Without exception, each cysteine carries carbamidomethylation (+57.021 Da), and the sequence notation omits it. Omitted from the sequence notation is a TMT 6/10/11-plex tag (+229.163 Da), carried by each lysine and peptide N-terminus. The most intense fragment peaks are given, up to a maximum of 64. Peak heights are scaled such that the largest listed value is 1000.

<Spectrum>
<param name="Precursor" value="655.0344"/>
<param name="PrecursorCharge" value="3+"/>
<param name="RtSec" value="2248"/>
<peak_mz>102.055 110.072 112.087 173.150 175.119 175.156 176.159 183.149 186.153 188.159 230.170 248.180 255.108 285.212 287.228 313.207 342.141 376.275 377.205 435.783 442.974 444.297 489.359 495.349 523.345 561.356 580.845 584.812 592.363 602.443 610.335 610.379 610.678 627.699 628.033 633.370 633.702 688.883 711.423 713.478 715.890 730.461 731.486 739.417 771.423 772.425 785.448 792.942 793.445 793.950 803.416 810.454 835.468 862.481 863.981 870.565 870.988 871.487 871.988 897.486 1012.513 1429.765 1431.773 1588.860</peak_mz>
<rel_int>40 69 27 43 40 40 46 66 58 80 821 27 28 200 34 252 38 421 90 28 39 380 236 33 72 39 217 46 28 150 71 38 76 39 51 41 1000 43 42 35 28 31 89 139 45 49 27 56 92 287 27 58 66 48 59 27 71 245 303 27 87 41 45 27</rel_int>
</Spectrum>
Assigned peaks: {"376.275": "y1+ +K", "489.359": "y2+ +L", "602.443": "y3+ +L", "731.486": "y4+ +E", "444.297": "y5++ +R", "580.845": "y8++ +ASD", "688.883": "y10++ +SE", "793.950": "y12++ +PL", "377.205": "b1+ +M(ox)", "803.416": "b5+", "713.478": "y4-H2O+", "870.565": "y5-NH3+", "435.783": "y5-NH3++", "523.345": "b3-CH4SO+", "610.379": "b4-CH4SO+", "739.417": "b5-CH4SO+", "810.454": "b6-CH4SO+", "897.486": "b7-CH4SO+", "1012.513": "b8-CH4SO+", "633.702": "prec-CH4SO+++", "102.055": "immonium E", "112.087": "immonium R-NH3", "230.170": "tag ion"}
Call: M(ox)PLSEASDRELLK
Match confidence: very high, 99%
Next best: none
Calculated mass: 1962.0862 Da
Share of listed intensity explained: 61%
Bonds covered: 8 of 12
Protein: Ribosome-releasing factor 2, mitochondrial (Gfm2, Q8R2Q4)
Position in protein: 259-271

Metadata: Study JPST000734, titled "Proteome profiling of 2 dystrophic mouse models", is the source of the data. The specimen is from Mus musculus. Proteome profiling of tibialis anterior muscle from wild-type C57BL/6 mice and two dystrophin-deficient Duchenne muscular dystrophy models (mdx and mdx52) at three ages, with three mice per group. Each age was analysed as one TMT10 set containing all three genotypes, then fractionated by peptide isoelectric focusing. The proteins were cleaved with trypsin. Instrument: Q Exactive (fragmentation by HCD).